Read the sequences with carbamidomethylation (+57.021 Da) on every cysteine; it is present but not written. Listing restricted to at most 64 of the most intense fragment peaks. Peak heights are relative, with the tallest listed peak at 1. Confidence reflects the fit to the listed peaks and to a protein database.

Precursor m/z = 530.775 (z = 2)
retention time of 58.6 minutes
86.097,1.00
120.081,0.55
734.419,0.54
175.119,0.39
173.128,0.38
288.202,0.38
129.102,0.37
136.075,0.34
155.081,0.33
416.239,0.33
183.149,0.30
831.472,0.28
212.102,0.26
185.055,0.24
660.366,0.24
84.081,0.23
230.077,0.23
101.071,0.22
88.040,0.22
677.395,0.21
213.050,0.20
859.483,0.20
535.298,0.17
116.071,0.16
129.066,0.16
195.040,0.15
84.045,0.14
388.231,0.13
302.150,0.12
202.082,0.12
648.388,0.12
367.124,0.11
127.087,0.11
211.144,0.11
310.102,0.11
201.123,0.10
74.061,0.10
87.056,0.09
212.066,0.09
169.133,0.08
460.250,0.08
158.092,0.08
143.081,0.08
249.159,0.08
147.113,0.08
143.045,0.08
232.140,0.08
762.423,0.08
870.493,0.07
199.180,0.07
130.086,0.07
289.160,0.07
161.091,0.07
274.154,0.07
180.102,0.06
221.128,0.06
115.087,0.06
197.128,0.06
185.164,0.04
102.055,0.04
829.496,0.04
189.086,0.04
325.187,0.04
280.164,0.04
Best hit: DNPGFIELR
Match confidence: 98%
Modified residues: none; Formula: C47H73N13O15; Calculated monoisotopic mass: 1059.5349 Da; Intensity explained: 55%; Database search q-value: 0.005; Source protein: Prohibitin (PANT1444_LOCUS11121, A0A7S0EQP5); Species: Phaeocystis antarctica; Neutral mass: 1059.535 Da; Residues the ladder does not order: D1-N2, F5-E7
Peak labels: 86.097 -> imm. L/I; 120.081 -> imm. F; 734.419 -> y6+; 175.119 -> y1+; 288.202 -> y2+; 155.081 -> int(PG); 416.239 -> y7++; 831.472 -> y7+; 212.102 -> int(NP); 660.366 -> y5-NH3+; 230.077 -> b2+; 88.040 -> a1+; 677.395 -> y5+; 213.050 -> b2-NH3+; 84.045 -> imm. E-H2O; 302.150 -> int(PGF); 202.082 -> a2+; 367.124 -> b4-NH3+; 127.087 -> int(PG-CO); 310.102 -> b3-NH3+; 87.056 -> imm. N; 212.066 -> b2-H2O+; 158.092 -> y1-NH3+; 102.055 -> imm. E

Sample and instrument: Sample species: Phaeocystis antarctica. Tryptic digests of culture proteins; trap and C18 reverse-phase nano-LC (140 min gradient) on a Q Exactive Orbitrap, data-dependent top-10 MS2, label-free. Digestion was done with trypsin. Instrument used: Q Exactive.